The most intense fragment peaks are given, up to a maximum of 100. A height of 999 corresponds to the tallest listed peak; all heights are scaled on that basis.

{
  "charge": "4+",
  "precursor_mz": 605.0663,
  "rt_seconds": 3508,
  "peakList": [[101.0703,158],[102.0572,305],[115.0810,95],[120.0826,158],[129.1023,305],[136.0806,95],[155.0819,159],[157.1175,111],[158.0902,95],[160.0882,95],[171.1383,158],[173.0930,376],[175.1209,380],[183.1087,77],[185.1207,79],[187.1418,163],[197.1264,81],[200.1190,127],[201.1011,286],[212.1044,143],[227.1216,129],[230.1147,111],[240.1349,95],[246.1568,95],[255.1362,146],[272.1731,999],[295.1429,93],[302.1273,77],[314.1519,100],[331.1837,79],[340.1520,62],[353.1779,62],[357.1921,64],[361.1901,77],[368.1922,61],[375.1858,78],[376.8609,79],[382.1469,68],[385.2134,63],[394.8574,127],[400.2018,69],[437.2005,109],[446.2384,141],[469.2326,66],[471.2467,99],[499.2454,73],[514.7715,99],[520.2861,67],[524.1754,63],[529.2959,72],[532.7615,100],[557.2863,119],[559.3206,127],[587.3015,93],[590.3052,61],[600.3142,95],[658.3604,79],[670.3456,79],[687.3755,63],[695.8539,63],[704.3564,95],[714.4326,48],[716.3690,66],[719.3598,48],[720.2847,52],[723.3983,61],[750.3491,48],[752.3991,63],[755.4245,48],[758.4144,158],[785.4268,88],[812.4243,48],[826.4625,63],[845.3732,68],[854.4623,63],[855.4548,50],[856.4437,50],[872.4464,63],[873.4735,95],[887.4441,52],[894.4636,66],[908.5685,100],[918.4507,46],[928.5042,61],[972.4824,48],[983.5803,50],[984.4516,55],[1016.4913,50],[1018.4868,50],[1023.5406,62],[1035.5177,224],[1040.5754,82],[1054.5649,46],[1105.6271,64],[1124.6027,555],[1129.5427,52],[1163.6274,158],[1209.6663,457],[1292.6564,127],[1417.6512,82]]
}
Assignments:
- imm. Q, 101.07
- y1-NH3, 158.09
- a2, 173.09
- y1, 175.12
- y2, 246.16
- y3-H2O, 357.19
- y4, 446.24
- b10 2+, 471.25
- y5, 559.32
- y6-NH3, 670.35
- y6, 687.38
- y7, 758.41
- y8-H2O, 854.46
- y8, 872.45
- y9-NH3, 1018.49
- y9, 1035.52
- y10, 1163.63
- y11, 1292.66
Top hit: AEAAQAEAKAALEKYNAQLAEAR (prob. 0.99)
Theoretical neutral mass: 2416.2347 Da
Share of listed intensity explained: 22%
Backbone bonds with an ion: 11 of 22
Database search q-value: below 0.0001
Precursor neutral mass: 2416.236 Da

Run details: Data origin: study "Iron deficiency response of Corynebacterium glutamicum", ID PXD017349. Species sampled: Corynebacterium glutamicum ATCC 13032. The study examines how the soil bacterium Corynebacterium glutamicum adjusts its proteome to iron limitation during growth in glucose minimal medium. Wild-type cells were grown with regular (36 µM) or low (1 µM) iron in biological triplicates, with technical replicates, and harvested in late exponential phase. They were analysed by shotgun nanoLC-MS/MS and SWATH-MS quantification. Experimental condition: strain: ATCC 13032; genotype: wild type; material: cells; medium: glucose minimal medium; time: late exponential phase; treatment: regular iron; dose: 36 µM iron. The digesting enzyme was trypsin. Acquisition instrument: TripleTOF 6600.